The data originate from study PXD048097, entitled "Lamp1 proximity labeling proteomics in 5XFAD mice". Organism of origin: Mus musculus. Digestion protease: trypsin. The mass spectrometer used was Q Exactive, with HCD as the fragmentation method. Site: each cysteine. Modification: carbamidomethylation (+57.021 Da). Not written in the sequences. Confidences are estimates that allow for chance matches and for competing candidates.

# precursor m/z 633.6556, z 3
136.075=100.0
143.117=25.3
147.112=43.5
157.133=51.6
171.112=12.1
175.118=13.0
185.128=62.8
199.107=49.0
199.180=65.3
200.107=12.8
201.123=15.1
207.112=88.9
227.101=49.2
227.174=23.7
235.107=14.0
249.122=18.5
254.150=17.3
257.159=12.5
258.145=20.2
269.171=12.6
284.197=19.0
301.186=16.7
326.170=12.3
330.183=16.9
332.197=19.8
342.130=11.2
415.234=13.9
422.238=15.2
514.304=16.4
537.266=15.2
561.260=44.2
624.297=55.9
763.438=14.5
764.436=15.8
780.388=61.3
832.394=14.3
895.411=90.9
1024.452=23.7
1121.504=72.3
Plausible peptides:
- IAVVTFFPEN[Deamidated]GVSDFQK, 99%
Theoretical neutral mass: 1897.9462 Da | Precursor error: -0.6 ppm | Share of listed intensity explained: 61% | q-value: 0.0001 | Protein: Threonine synthase-like 1 (Thnsl1, Q8BH55) | Protein positions: 401-417 | Species: Mus musculus | Measured neutral mass: 1897.945 Da
Peaks accounted for:
  147.112 y1
  422.238 y3
  537.266 y4
  624.297 y5
  780.388 y7
  895.411 y8
  1024.452 y9
  1121.504 y10
  561.260 y10++
  185.128 b2
  284.197 b3
  257.159 y2-H2O
  258.145 y2-NH3
  157.133 a2
  143.117 internal AV-CO
  171.112 internal AV
  199.107 internal PE-CO
  201.123 internal VT
  227.101 internal PE
  249.122 internal TF
  342.130 internal PEN[Deamidated]